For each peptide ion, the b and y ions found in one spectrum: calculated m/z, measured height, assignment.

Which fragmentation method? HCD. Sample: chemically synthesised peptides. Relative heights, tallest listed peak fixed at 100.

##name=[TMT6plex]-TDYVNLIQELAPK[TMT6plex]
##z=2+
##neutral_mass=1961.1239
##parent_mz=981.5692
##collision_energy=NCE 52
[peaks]
(331.218, 13) <b1>
(376.276, 14) <y1>
(446.245, 100) <b2>
(473.328, 20) <y2>
(544.366, 2) <y3>
(609.308, 33) <b3>
(708.377, 15) <b4>
(822.419, 23) <b5>
(935.504, 4) <b6>

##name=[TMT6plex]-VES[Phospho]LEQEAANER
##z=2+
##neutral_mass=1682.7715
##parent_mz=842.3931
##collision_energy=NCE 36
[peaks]
(175.119, 100) <y1>
(304.162, 13) <y2>
(329.239, 69) <b1>
(418.204, 12) <y3>
(458.281, 52) <b2>
(489.242, 15) <y4>
(560.279, 54) <y5>
(689.321, 11) <y6>
(817.380, 29) <y7>
(867.406, 5) <b5>
(946.422, 10) <y8>
(1059.506, 12) <y9>

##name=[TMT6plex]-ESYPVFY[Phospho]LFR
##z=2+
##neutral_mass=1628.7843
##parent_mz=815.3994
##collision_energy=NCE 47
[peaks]
(175.119, 100) <y1>
(322.187, 25) <y2>
(359.213, 88) <b1>
(435.271, 12) <y3>
(446.245, 79) <b2>
(609.308, 89) <b3>
(678.301, 4) <y4>
(706.361, 17) <b4>
(805.429, 31) <b5>
(825.370, 5) <y5>
(952.498, 7) <b6>
(1021.491, 9) <y7>
(1184.554, 1) <y8>
(1271.586, 2) <y9>

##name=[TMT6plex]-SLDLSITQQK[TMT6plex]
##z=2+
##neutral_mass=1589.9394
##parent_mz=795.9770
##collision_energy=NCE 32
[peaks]
(317.202, 28) <b1>
(376.276, 34) <y1>
(430.286, 16) <b2>
(504.334, 25) <y2>
(545.313, 100) <b3>
(632.393, 18) <y3>
(658.397, 23) <b4>
(733.441, 41) <y4>
(745.429, 37) <b5>
(846.525, 14) <y5>
(858.513, 19) <b6>
(933.557, 26) <y6>
(959.561, 11) <b7>
(1046.641, 34) <y7>
(1087.620, 9) <b8>
(1161.668, 12) <y8>
(1215.678, 8) <b9>
(1274.752, 7) <y9>

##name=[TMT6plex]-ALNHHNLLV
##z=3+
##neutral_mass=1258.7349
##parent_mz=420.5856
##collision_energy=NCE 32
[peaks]
(118.086, 8) <y1>
(231.170, 3) <y2>
(301.207, 1) <b1>
(333.200, 2) <b4++>
(401.730, 20) <b5++>
(414.291, 1) <b2>
(458.751, 100) <b6++>
(515.293, 25) <b7++>
(528.334, 6) <b3>
(571.835, 1) <b8++>
(665.393, 22) <b4>

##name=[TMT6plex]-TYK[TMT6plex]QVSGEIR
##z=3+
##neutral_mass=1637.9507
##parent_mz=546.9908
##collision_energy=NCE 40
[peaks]
(175.119, 63) <y1>
(288.203, 100) <y2>
(331.218, 14) <b1>
(426.273, 16) <b3++>
(474.267, 6) <y4>
(490.302, 35) <b4++>
(494.281, 8) <b2>
(539.837, 18) <b5++>
(561.299, 16) <y5>
(573.346, 6) <y8++>
(583.353, 16) <b6++>
(611.863, 28) <b7++>
(654.877, 16) <y9++>
(660.367, 11) <y6>
(676.385, 65) <b8++>
(732.927, 16) <b9++>
(788.426, 11) <y7>
(979.598, 1) <b4>

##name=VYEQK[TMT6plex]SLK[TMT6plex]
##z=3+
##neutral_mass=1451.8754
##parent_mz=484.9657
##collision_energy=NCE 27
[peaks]
(263.139, 20) <b2>
(376.276, 43) <y1>
(392.182, 6) <b3>
(439.253, 8) <b5++>
(467.328, 33) <y4++>
(489.360, 13) <y2>
(531.358, 40) <y5++>
(576.392, 30) <y3>
(595.879, 100) <y6++>
(677.411, 19) <y7++>

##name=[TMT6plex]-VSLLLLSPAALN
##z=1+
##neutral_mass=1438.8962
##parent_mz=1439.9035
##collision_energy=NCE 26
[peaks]
(329.239, 5) <b1>
(416.271, 2) <b2>
(485.272, 11) <y5>
(529.355, 10) <b3>
(572.304, 6) <y6>
(642.439, 33) <b4>
(755.523, 60) <b5>
(868.607, 76) <b6>
(955.639, 100) <b7>
(1123.729, 7) <b9>
(1194.766, 10) <b10>
(1307.850, 14) <b11>

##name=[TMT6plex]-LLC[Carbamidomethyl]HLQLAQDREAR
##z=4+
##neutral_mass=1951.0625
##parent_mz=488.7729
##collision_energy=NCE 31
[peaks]
(175.119, 7) <y1>
(246.156, 22) <y2>
(266.154, 15) <y4++>
(343.254, 9) <b1>
(375.199, 4) <y3>
(377.218, 52) <b4++>
(423.215, 11) <y7++>
(433.760, 13) <b5++>
(446.241, 13) <y11+++>
(456.338, 22) <b2>
(479.757, 39) <y8++>
(497.789, 20) <b6++>
(499.584, 2) <y12+++>
(531.300, 6) <y4>
(537.279, 2) <y13+++>
(543.786, 100) <y9++>
(554.331, 7) <b7++>
(569.645, 6) <b12+++>
(589.849, 4) <b8++>
(593.324, 2) <b13+++>
(600.328, 81) <y10++>
(616.369, 59) <b3>
(668.858, 15) <y11++>
(711.392, 2) <b10++>
(748.873, 4) <y12++>
(753.428, 17) <b4>
(805.415, 2) <y13++>